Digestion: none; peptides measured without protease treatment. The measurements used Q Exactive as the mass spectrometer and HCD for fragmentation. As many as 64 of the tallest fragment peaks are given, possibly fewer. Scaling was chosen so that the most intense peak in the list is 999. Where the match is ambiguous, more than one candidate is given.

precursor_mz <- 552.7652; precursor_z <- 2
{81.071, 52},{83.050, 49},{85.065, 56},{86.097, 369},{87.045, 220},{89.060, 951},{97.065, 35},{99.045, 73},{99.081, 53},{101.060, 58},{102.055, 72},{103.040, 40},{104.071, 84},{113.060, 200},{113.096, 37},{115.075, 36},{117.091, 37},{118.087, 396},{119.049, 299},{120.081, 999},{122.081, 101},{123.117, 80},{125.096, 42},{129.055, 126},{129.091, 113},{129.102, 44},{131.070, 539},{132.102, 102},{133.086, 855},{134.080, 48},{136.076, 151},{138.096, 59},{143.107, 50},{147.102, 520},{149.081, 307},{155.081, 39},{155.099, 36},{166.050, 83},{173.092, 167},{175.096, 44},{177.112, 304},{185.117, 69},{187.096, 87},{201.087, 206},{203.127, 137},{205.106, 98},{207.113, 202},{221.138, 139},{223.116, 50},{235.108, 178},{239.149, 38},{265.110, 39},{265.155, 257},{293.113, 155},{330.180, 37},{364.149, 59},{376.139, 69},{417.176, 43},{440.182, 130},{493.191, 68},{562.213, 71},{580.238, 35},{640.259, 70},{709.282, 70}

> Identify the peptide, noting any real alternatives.
AEYEFLSFV
Confidence in the match: high

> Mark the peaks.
{"120.081": "immonium F", "118.087": "y1", "86.097": "immonium L/I", "265.155": "y2", "201.087": "b2", "173.092": "a2", "136.076": "immonium Y", "440.182": "int YEF", "102.055": "immonium E", "640.259": "b5", "493.191": "b4", "364.149": "b3"}